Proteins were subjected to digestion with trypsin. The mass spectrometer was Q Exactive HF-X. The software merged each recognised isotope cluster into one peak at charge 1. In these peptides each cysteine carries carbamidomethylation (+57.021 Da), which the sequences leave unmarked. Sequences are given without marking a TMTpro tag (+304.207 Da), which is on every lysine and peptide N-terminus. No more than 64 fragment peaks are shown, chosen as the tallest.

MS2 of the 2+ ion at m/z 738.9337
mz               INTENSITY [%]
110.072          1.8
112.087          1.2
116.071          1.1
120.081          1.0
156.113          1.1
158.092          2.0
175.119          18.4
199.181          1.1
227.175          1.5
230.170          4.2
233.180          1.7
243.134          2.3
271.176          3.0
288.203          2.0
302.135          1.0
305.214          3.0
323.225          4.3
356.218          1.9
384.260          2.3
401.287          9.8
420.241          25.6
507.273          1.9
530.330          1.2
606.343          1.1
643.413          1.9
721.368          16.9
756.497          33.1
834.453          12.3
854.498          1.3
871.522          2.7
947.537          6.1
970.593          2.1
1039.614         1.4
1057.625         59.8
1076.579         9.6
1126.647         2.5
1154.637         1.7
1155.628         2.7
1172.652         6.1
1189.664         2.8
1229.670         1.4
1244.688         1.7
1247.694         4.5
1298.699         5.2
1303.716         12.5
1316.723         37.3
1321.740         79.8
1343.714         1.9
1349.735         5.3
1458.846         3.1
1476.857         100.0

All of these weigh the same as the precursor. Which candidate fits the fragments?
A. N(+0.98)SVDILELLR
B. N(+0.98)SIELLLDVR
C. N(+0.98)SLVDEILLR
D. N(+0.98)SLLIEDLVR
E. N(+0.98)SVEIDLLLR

A
Matches (b and y ions) = 17 for A, 5 for B, 11 for C, 5 for D and 11 for E.

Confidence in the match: 99%
Peaks accounted for: imm. R-NH3 = 112.087, y1-NH3 = 158.092, y1 = 175.119, int. IL-CO = 199.181, int. IL = 227.175, int. LE = 243.134, y2-NH3 = 271.176, y2 = 288.203, int. SVD = 302.135, intact tag = 305.214, int. ILE = 356.218, y3-NH3 = 384.260, y3 = 401.287, b1 = 420.241, b2 = 507.273, y4 = 530.330, b3 = 606.343, y5 = 643.413, b4 = 721.368, y6 = 756.497, b5 = 834.453, y7-NH3 = 854.498, y7 = 871.522, b6 = 947.537, y8 = 970.593, y9-H2O = 1039.614, y9 = 1057.625, b7 = 1076.579, b8 = 1189.664, precursor = 1476.857